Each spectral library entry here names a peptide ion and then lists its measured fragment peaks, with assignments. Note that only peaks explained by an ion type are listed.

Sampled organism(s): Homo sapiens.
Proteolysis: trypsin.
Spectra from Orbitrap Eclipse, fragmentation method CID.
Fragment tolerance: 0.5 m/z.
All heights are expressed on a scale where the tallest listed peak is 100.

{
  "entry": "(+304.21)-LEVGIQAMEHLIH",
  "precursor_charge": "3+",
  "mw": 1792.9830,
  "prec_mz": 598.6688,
  "masses": [508.37, 519.38, 546.40, 547.41, 624.41, 646.40, 648.32, 703.44, 704.48, 707.04, 763.55, 779.43, 816.52, 817.63, 820.11, 850.43, 851.44, 978.49],
  "heights": [24, 11, 13, 16, 11, 11, 11, 55, 11, 18, 44, 19, 22, 9, 100, 28, 10, 11],
  "ann": ["b_7++", "y_4 or a_2", "y_9++", "b_2", "y_11++", "b_3", "y_5", "b_4", "b_4 M+1", "b_10++", "b_11++", "y_6", "b_5", "b_5 M+1", "b_12++", "y_7", "y_7 M+1", "y_8"]
}
ID confidence: 99%